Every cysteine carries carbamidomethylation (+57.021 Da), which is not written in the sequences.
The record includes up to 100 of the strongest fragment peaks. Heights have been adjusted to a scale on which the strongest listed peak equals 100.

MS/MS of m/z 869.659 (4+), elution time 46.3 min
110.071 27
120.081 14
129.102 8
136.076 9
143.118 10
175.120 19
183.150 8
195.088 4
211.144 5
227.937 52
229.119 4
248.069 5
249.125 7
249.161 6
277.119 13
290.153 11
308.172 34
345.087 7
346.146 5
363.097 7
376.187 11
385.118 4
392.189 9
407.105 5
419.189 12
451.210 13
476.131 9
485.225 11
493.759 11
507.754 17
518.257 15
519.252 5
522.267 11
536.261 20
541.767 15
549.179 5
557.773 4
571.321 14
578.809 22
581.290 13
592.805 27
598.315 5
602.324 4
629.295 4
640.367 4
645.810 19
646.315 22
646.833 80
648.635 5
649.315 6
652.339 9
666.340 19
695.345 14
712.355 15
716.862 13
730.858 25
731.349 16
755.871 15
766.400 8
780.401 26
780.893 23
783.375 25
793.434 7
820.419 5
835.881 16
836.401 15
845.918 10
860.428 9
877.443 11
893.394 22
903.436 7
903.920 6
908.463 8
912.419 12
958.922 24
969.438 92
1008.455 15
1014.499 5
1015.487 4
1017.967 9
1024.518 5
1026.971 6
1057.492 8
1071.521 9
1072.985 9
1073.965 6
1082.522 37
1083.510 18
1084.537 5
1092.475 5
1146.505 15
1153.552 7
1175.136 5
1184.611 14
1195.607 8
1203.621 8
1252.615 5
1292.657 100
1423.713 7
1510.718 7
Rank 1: AVHGKDGKDYIFEVMDCSMPLIGEHQVEDR
ID confidence: near certain, 99%
Molecular formula: C149H231N41O49S3
Share of listed intensity explained: 70%
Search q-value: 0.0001
Protein: Synapsin-2 (Syn2, Q64332)
Order not shown by the fragments: A1-H3, G4-K8, E28-D29
Identified fragments:
imm(H)	110.071
imm(F)	120.081
imm(Y)	136.076
a2+	143.118
y1+	175.120
internal PL-CO	183.150
internal HG	195.088
internal PL	211.144
internal EV	229.119
internal CS	248.069
internal FE-CO	249.125
internal FE	277.119
b3+	308.172
internal DCS-H2O	345.087
internal VMD	346.146
internal DCS	363.097
internal FEV	376.187
y6++	392.189
internal MDC	407.105
y3+	419.189
y8++	485.225
y4+	518.257
b10++	536.261
y9++	541.767
b11++	592.805
y10++	598.315
y5-NH3+	629.295
y5+	646.315
y11++	646.833
b12++	666.340
y12++	712.355
b13++	730.858
y13++	755.871
b14++	780.401
y6+	783.375
b8+	793.434
y14++	835.881
b22+++	836.401
b15++	845.918
y15++	893.394
b16++	903.436
b9+	908.463
y7+	912.419
y16++	958.922
y8+	969.438
y17++	1008.455
b18-H2O++	1017.967
b18++	1026.971
b10+	1071.521
y18++	1072.985
y9+	1082.522
b19++	1092.475
y19++	1146.505
b11+	1184.611
y10+	1195.607
y11+	1292.657
y12+	1423.713
y13+	1510.718

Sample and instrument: Species listed for the study: Mus musculus and Heterocephalus glaber. Recorded for this sample: extract: in-gel tryptic digest. The protein sample was treated with trypsin for digestion. Fragmentation was carried out by HCD, with Orbitrap Exploris 480 as the instrument.